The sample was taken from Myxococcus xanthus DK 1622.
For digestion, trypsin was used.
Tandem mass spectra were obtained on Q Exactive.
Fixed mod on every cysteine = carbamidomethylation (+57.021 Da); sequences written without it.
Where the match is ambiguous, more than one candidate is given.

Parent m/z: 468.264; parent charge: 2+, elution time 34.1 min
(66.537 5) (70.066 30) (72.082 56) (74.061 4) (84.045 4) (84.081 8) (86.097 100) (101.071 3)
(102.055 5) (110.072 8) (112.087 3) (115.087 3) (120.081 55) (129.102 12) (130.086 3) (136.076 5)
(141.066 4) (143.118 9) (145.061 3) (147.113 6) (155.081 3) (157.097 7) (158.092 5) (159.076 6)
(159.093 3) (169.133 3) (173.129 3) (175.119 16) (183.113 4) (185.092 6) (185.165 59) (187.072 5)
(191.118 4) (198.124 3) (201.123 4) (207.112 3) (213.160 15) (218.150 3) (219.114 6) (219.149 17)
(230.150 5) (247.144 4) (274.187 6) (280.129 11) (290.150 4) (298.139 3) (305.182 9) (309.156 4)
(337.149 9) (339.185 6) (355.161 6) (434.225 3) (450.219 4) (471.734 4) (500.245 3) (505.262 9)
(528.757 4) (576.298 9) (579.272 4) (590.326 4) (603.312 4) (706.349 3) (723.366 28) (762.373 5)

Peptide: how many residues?
9 amino acid residues.

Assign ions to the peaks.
{"86.097": "imm. L/I", "185.165": "a2", "72.082": "imm. V", "120.081": "imm. F", "723.366": "y7", "219.149": "internal VF-28", "213.160": "b2", "129.102": "y1-18", "505.262": "y5", "305.182": "y3", "576.298": "y6", "84.081": "imm. K-17", "147.113": "y1", "159.076": "internal SA", "219.114": "internal FA", "102.055": "imm. E", "141.066": "internal SA-18", "84.045": "imm. E-18", "191.118": "internal FA-28", "247.144": "internal VF", "290.150": "internal FAA", "201.123": "y2-17", "130.086": "y1-17", "434.225": "y4", "218.150": "y2"}

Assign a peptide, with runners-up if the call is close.
1. LVFAAESAK: firm, 99%

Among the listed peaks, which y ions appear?
y1, y2, y3, y4, y5, y6 and y7.

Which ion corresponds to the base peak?
m/z 86.097 = imm. L/I; the immonium ion of leucine or isoleucine.